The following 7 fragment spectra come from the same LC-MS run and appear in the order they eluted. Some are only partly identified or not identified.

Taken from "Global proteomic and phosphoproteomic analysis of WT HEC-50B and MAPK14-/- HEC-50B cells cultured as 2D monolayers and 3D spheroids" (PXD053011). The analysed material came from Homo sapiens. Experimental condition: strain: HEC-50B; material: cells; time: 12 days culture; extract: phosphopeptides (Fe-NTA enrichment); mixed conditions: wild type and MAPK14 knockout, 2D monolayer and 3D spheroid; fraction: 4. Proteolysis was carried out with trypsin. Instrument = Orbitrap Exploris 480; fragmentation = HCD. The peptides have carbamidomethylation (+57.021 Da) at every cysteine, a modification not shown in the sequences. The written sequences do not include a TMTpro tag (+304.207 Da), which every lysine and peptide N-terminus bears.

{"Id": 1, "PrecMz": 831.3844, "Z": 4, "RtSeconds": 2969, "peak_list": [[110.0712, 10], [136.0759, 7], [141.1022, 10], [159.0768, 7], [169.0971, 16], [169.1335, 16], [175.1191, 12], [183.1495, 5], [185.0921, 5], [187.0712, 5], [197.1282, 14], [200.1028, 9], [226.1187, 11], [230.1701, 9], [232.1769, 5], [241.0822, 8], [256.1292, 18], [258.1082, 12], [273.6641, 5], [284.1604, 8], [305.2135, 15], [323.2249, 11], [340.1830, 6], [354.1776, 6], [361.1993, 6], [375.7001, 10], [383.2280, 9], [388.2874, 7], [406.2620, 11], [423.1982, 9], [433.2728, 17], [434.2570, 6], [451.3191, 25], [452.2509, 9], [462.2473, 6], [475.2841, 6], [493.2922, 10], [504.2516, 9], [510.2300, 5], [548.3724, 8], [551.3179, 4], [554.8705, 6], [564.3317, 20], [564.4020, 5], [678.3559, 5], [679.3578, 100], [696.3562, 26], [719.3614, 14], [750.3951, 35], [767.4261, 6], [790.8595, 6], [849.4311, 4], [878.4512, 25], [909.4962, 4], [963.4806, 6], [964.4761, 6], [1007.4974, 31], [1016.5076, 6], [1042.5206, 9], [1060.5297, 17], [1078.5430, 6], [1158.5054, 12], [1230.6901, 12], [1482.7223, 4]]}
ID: TSADAQEPASPVVSPQQS[+79.9663]PPTS[+79.9663]PHTWR
Reliability: 0.80
Lower-ranked matches: TSADAQEPASPVVSPQQS[+79.9663]PPT[+79.9663]SPHTWR (0.10)
Positional isomers that this scan does not fully resolve.
Fragment ions for the first candidate:
679.3578: b4
750.3951: b5
1007.4974: b7
696.3562: y5
878.4512: b6
564.3317: b3
256.1292: int. PAS
1060.5297: y9-H3PO4
169.1335: int. PV-CO
169.0971: int. PA
305.2135: cleaved tag
197.1282: int. PV
1158.5054: y9
175.1191: y1
258.1082: int. QE
406.2620: b1
226.1187: int. PQ
493.2922: b2
141.1022: int. PA-CO
110.0712: imm. H
383.2280: int. SPVV
200.1028: int. AQ
452.2509: int. PASPV
284.1604: int. SPV
159.0768: int. SA
964.4761: y8-H3PO4 iso1
462.2473: y3
790.8595: y13-H3PO4++
963.4806: y8-H3PO4
354.1776: int. PQQ
475.2841: b2-H2O
361.1993: y2
185.0921: int. SP
187.0712: int. AD
551.3179: int. PASPVV

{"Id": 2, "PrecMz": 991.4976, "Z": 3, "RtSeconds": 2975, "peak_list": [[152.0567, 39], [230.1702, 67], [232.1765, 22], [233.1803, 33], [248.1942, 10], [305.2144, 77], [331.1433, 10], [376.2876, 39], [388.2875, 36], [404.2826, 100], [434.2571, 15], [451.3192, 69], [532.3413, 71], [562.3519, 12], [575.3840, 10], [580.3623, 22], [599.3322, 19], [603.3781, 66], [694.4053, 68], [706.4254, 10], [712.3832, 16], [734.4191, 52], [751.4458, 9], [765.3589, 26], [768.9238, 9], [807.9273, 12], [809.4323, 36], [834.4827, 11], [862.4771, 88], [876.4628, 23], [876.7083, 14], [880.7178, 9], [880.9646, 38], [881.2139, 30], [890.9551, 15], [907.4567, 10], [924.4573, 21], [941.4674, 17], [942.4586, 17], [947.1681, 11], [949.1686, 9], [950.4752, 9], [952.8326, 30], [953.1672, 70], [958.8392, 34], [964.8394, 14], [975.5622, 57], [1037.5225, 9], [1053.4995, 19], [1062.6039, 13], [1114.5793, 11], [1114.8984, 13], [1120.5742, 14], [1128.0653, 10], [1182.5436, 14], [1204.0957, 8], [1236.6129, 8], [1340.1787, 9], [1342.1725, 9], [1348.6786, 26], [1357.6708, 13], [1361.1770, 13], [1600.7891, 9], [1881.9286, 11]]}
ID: VQAMQISS[+79.9663]EKEEDDNEK
Reliability: 0.85
Lower-ranked matches: VQAMQIS[+79.9663]SEKEEDDNEK (0.15)
Positional isomers that this scan does not fully resolve.
Fragment ions for the first candidate:
404.2826: b1
862.4771: b5
305.2144: cleaved tag
532.3413: b2
451.3192: y1
694.4053: y3
603.3781: b3
975.5622: b6
734.4191: b4
376.2876: a1
809.4323: y4
958.8392: prec-H3PO4+++
580.3623: y2
924.4573: y5
1053.4995: y6
1182.5436: y7
807.9273: y8++
562.3519: y2-H2O
834.4827: a5
706.4254: a4
575.3840: a3
331.1433: int. QAM
950.4752: y11-H3PO4++

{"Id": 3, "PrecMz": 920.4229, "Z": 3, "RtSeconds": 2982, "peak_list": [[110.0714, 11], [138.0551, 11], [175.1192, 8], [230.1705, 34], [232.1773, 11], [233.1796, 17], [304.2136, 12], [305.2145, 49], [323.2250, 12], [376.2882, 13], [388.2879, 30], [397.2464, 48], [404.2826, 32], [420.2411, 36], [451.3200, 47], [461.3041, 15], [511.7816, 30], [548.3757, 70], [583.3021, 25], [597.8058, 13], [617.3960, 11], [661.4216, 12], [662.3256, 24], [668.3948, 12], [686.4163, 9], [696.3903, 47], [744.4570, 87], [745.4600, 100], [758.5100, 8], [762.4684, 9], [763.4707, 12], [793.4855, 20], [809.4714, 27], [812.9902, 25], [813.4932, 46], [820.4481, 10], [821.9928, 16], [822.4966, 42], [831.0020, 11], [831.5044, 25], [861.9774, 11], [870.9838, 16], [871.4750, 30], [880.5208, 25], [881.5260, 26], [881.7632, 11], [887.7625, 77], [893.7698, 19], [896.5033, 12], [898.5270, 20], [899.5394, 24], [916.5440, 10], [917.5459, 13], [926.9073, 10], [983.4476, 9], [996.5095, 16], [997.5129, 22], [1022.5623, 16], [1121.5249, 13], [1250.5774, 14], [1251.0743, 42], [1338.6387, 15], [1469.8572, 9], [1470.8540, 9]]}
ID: DYLLSES[+79.9663]EDEGDNDGERK
Reliability: 0.90
Lower-ranked matches: DYLLS[+79.9663]ESEDEGDNDGERK (0.10)
Positional isomers that this scan does not fully resolve.
Fragment ions for the first candidate:
887.7625: prec-H3PO4+++
305.2145: cleaved tag
397.2464: y4++
696.3903: b3
451.3200: y1
420.2411: b1
511.7816: y6++
809.4714: b4
583.3021: b2
662.3256: y9++
793.4855: y4
1022.5623: y6
1338.6387: b9-H3PO4
1121.5249: y17-H3PO4++
597.8058: y8++
896.5033: b5
668.3948: a3
304.2136: y2++
926.9073: y14-H3PO4++
983.4476: y15-H3PO4++

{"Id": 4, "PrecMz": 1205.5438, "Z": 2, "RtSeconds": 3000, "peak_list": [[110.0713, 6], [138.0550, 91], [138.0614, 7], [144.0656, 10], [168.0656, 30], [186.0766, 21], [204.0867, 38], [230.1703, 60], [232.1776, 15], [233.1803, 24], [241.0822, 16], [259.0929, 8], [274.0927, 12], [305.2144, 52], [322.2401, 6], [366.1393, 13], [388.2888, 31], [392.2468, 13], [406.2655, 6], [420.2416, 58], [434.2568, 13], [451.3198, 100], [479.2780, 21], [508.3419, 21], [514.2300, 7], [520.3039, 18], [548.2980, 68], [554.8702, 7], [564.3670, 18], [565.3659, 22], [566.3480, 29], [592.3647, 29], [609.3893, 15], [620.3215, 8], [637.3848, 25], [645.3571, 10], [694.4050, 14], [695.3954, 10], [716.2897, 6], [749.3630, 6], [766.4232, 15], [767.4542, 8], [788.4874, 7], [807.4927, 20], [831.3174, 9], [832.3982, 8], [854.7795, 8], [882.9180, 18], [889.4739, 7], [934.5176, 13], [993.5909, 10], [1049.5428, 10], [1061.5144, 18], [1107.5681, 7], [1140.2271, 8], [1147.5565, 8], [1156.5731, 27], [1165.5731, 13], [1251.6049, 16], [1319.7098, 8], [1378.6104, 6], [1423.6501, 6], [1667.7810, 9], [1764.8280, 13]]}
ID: DQPPFGDSDDS[+79.9663]VEADK
Reliability: 0.90
Fragment ions:
451.3198: y1
548.2980: b2
420.2416: b1
305.2144: cleaved tag
566.3480: y2
1156.5731: prec-H3PO4++
637.3848: y3
882.9180: y14-H3PO4++
520.3039: a2
1061.5144: b7
1251.6049: y9-H3PO4
766.4232: y4
392.2468: a1
1764.8280: y14-H3PO4
934.5176: y6-H3PO4
1049.5428: y7-H3PO4
645.3571: b3
1667.7810: y13-H3PO4
514.2300: int. PPFGD
889.4739: b5
1423.6501: y11-H3PO4
1378.6104: b10

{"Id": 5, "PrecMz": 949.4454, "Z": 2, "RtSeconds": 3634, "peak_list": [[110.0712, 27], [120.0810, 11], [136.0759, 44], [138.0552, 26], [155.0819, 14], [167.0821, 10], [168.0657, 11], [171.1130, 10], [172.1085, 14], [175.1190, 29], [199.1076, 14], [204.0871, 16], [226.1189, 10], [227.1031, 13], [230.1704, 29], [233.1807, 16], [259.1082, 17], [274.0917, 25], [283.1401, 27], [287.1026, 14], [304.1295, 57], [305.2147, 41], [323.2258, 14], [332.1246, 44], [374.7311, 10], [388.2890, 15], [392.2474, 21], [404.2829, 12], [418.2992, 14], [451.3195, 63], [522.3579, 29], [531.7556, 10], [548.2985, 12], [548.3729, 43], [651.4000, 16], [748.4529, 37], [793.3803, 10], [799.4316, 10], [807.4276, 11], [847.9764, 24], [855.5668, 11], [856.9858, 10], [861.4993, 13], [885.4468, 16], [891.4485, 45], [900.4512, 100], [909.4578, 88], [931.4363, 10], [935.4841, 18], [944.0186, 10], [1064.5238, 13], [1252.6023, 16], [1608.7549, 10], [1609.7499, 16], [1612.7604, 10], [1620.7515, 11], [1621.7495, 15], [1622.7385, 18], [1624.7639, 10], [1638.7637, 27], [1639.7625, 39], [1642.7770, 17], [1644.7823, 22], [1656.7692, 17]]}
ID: SSS[+79.9663]STEQSLMMGLR
Reliability: 0.65
Lower-ranked matches: SS[+79.9663]SSTEQSLMMGLR (0.25)
Positional isomers that this scan does not fully resolve.
Fragment ions for the first candidate:
900.4512: prec-H3PO4++
305.2147: cleaved tag
175.1190: y1
392.2474: b1
935.4841: y8
1252.6023: y11
1064.5238: y9
548.2985: b3-H3PO4
807.4276: y7

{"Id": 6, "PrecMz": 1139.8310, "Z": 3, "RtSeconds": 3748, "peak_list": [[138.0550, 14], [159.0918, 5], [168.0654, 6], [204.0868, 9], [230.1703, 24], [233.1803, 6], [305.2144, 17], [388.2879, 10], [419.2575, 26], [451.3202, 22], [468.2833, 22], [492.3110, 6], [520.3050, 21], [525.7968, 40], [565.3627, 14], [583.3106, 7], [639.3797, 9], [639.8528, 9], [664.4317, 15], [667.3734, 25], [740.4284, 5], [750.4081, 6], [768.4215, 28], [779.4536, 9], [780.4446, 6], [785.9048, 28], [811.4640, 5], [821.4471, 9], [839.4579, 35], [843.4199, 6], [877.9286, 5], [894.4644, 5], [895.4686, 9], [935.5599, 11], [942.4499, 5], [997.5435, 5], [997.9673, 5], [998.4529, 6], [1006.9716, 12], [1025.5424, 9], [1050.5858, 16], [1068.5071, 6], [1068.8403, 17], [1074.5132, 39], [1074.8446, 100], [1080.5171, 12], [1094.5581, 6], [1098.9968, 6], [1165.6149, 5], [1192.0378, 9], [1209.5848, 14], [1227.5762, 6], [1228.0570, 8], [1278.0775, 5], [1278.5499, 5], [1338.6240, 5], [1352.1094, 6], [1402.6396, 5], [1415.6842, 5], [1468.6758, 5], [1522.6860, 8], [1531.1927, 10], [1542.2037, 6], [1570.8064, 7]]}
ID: NTFTAWS[+79.9663]DEES[+79.9663]DYEIDDRDVNK
Reliability: 0.99
Fragment ions:
525.7968: y6++
839.4579: b5
768.4215: b4
785.9048: y10++
419.2575: b1
667.3734: b3
468.2833: y5++
451.3202: y1
520.3050: b2
305.2144: cleaved tag
1050.5858: y6
664.4317: y3
565.3627: y2
1209.5848: b8-H3PO4
1006.9716: y14-H3PO4++
935.5599: y5
639.3797: a3
821.4471: b5-H2O
639.8528: y8++
1025.5424: b6
779.4536: y4
1570.8064: y10
583.3106: y7++
750.4081: b4-H2O
492.3110: a2
1094.5581: b7-H3PO4
843.4199: y11++
942.4499: y13-H3PO4++
997.5435: a6
811.4640: a5
877.9286: y12-H3PO4++
740.4284: a4
1338.6240: b9-H3PO4
159.0918: imm. W
1165.6149: y7

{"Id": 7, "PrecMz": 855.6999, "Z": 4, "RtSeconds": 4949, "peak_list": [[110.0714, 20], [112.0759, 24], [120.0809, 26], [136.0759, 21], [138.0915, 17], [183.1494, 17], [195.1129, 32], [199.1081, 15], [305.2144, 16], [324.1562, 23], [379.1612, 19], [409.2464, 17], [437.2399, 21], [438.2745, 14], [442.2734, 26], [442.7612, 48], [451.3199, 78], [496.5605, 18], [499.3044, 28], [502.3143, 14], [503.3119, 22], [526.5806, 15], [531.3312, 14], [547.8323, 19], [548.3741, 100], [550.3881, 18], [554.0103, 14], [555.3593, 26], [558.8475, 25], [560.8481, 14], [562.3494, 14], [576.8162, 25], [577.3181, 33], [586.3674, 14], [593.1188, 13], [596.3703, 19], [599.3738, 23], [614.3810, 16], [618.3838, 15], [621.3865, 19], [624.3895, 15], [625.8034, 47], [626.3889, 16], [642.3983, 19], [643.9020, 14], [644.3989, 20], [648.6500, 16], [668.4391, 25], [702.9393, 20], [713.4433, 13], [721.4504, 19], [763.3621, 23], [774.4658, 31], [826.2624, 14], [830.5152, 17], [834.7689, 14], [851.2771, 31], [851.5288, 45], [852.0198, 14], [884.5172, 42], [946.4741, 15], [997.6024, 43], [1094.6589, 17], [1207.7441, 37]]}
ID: HLLTDLPLPPELPGGDLSPPDS[+79.9663]PEPK
Reliability: 0.85
Fragment ions:
548.3741: y2
451.3199: y1
442.7612: b5++
625.8034: y8++
997.6024: b6
884.5172: b5
1207.7441: b8
577.3181: y8-H3PO4++ iso1
195.1129: int. PP
774.4658: y4
499.3044: b6++
555.3593: b2
442.2734: b1
576.8162: y8-H3PO4++
668.4391: b3
324.1562: int. PPE
437.2399: int. LPPE
644.3989: b9-H2O++ iso1
110.0714: imm. H
547.8323: b7++
1094.6589: b7
305.2144: cleaved tag
643.9020: b9-H2O++